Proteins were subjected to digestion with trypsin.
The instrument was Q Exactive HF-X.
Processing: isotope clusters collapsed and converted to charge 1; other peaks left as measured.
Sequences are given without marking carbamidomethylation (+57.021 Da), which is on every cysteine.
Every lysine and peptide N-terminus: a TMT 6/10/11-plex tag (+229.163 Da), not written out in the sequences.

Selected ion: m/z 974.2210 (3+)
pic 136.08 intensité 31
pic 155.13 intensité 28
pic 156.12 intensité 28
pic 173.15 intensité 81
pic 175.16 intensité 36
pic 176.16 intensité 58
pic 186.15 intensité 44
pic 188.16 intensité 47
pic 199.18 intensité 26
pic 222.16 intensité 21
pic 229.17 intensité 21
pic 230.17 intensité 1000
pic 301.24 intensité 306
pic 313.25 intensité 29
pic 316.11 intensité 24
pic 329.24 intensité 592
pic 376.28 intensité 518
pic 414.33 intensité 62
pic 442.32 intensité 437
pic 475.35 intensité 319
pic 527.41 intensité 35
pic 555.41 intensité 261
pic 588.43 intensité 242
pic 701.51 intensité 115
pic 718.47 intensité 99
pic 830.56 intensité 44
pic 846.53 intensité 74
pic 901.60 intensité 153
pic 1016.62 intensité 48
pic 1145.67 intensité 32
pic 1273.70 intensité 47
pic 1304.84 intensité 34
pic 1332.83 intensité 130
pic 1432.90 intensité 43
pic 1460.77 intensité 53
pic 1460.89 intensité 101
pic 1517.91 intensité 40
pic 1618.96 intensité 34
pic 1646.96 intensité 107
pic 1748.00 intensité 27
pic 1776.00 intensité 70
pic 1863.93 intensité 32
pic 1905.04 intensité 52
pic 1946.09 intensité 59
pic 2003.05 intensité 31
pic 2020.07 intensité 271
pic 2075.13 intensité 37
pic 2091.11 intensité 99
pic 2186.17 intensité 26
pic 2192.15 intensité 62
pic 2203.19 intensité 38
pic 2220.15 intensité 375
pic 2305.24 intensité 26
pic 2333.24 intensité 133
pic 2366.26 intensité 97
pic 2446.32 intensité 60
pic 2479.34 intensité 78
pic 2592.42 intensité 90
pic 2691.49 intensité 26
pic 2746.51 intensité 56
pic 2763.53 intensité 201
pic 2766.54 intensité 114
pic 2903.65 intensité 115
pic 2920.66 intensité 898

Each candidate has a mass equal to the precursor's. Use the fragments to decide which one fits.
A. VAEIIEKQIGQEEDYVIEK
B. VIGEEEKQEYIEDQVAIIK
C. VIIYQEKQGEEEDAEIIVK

C - VIIYQEKQGEEEDAEIIVK.

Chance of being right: 0.99
Annotation: 230.17 (whole tag), 2920.66 (p), 329.24 (b1), 376.28 (y1), 442.32 (b2), 2220.15 (b15), 475.35 (y2), 301.24 (a1), 2020.07 (b13), 555.41 (b3), 588.43 (y3), 901.60 (y6), 2333.24 (b16), 1332.83 (b7), 701.51 (y4), 1646.96 (b10), 1460.89 (b8), 2091.11 (b14), 718.47 (b4), 2366.26 (y16), 2592.42 (y18), 2479.34 (y17), 846.53 (b5), 1776.00 (b11), 2192.15 (a15), 414.33 (a2), 2446.32 (b17), 1946.09 (y13), 1460.77 (y11), 1905.04 (b12), 1016.62 (y7), 830.56 (y5), 1432.90 (a8), 1517.91 (b9), 2203.19 (y15), 2075.13 (y14), 527.41 (a3), 1304.84 (a7), 1618.96 (a10), 1145.67 (y8), 136.08 (imm Y), 2003.05 (b13-NH3), 1748.00 (a11), 2186.17 (y15-NH3), 2305.24 (a16), 316.11 (int. GEE)